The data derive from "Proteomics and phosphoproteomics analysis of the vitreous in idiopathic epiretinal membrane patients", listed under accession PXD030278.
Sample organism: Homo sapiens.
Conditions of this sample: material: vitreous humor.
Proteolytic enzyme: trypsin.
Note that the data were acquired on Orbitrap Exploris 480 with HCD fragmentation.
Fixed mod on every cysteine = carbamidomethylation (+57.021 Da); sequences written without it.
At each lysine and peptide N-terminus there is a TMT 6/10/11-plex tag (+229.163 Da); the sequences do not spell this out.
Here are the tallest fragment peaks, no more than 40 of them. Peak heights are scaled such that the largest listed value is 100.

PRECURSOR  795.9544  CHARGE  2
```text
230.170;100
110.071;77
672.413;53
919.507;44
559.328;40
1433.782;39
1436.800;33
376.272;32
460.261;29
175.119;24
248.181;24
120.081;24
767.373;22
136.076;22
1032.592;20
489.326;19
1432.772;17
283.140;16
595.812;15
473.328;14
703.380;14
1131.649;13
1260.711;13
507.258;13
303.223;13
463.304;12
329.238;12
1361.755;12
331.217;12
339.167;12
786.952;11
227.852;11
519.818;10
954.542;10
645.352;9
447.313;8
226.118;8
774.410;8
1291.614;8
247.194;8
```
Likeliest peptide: unassigned
Neutral mass: 1589.894 Da